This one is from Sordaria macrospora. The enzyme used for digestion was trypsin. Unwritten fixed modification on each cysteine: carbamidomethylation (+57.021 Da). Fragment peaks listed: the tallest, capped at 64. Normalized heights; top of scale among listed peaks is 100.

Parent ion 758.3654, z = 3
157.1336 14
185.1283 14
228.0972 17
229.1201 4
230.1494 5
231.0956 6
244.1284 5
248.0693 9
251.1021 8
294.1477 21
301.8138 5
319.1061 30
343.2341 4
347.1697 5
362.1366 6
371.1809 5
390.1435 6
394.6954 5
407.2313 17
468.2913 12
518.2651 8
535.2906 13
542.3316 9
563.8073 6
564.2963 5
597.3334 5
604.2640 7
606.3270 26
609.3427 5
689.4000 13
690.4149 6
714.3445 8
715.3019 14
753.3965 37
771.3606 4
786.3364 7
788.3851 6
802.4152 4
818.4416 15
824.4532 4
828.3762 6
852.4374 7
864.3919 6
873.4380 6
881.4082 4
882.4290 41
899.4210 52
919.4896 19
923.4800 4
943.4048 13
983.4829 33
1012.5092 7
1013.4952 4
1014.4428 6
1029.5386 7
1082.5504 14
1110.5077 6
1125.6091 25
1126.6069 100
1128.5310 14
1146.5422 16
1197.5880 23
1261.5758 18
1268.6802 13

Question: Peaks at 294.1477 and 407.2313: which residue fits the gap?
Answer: Gap: 113.0836 | Match: leucine or isoleucine (L/I) | Residue mass: 113.0841

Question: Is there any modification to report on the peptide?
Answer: Yes: oxidation on M19.

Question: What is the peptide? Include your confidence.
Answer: LADKNGDGQIDYTEFAQIM[+15.9949]K [99%]

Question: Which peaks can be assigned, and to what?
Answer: 899.42 b9+, 753.40 y6+, 983.48 y8+, 606.33 y5+, 294.15 y2+, 919.49 y8-CH4SO+, 1261.58 y10+, 407.23 y3+, 1146.54 y9+, 818.44 y7-CH4SO+, 1128.53 y9-H2O+, 185.13 b2+, 1082.55 y9-CH4SO+, 157.13 a2+, 535.29 y4+, 689.40 y6-CH4SO+, 542.33 y5-CH4SO+, 714.34 b7+, 518.27 y4-NH3+, 1012.51 b10+, 231.10 internal-TE, 1110.51 b11-NH3+, 347.17 internal-FAQ, 244.13 internal-DK, 230.15 y2-CH4SO+, 229.12 internal-ID, 343.23 y3-CH4SO+, 771.36 b8+, 881.41 b9-H2O+

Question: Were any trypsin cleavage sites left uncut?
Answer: It contains 1, located after K4.